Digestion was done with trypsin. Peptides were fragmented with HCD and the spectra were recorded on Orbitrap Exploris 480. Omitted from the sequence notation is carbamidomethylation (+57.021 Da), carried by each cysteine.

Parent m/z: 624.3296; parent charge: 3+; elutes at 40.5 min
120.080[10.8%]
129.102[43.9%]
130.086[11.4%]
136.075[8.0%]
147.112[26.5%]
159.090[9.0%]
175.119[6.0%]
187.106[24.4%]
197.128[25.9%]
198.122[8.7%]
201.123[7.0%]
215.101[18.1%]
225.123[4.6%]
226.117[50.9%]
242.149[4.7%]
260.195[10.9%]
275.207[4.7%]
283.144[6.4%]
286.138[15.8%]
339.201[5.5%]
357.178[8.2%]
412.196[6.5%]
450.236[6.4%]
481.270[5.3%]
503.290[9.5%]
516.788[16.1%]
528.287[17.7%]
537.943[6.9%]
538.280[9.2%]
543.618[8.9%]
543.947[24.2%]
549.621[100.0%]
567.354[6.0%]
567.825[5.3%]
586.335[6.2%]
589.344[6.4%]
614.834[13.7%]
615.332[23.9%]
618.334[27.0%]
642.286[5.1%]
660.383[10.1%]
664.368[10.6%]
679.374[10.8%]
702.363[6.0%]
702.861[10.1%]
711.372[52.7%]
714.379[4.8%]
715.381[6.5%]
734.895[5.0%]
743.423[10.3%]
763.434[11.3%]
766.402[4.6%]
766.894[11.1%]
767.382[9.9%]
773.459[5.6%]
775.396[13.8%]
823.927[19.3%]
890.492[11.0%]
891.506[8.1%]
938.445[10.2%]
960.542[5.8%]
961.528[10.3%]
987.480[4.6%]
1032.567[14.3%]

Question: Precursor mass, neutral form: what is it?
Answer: 1869.967 Da = 3 × (m/z − 1.00728).

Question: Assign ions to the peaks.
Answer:
y(1) 147.112
y(2) 275.207
y(5) 664.368
y(6) 763.434
y(8)^2+ 503.290
y(10)^2+ 618.334
y(11)^2+ 711.372
y(12)^2+ 775.396
y(13)^2+ 823.927
y(13)^3+ 549.621
b(2) 225.123
b(4) 450.236
y(1)-H2O 129.102
y(1)-NH3 130.086
y(10)-CH4SO^2+ 586.335
y(11)-CH4SO^2+ 679.374
y(11)-H2O^2+ 702.363
y(11)-NH3^2+ 702.861
y(12)-H2O^2+ 766.402
y(12)-NH3^2+ 766.894
a(2) 197.128
int(LPQ) 339.201
int(PQW) 412.196
int(PQWTE) 642.286
W immonium 159.090

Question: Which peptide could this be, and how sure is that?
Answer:
1. (-17.03)-QLPQWTENKVEM(+15.99)IKK: 0.99